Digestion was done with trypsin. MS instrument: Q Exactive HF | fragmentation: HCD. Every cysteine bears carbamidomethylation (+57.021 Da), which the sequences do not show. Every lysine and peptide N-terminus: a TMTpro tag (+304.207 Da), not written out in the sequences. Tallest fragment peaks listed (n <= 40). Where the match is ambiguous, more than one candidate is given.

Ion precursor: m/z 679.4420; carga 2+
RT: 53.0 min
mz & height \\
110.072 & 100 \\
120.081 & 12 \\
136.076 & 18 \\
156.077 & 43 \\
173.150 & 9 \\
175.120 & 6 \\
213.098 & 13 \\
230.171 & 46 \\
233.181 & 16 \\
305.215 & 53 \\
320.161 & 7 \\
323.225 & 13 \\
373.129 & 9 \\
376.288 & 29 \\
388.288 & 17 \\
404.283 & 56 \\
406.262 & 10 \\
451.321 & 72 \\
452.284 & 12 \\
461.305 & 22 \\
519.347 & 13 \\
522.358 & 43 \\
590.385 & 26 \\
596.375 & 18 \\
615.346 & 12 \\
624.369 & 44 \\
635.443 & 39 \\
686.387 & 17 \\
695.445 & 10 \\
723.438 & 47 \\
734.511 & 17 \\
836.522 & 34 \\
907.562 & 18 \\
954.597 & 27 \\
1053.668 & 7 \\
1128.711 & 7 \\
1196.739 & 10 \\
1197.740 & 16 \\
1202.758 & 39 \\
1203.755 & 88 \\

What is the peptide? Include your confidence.
VGYVLAK, 0.99

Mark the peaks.
136.076 Imm-Y | 305.215 cleaved tag | 320.161 int GYV | 376.288 a1 | 404.283 b1 | 451.321 y1 | 461.305 b2 | 522.358 y2 | 596.375 a3 | 624.369 b3 | 635.443 y3 | 695.445 a4 | 723.438 b4 | 734.511 y4 | 836.522 b5 | 907.562 b6 | 954.597 y6

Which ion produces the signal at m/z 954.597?
What appears at m/z 954.597 is y6, namely the last 6 residues (GYVLAK), charge 1+.

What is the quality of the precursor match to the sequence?
Using the theoretical m/z of 679.4386, one obtains an error of +5.0 ppm.

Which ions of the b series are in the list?
b1, b2, b3, b4, b5 and b6.

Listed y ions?
y1, y2, y3, y4 and y6.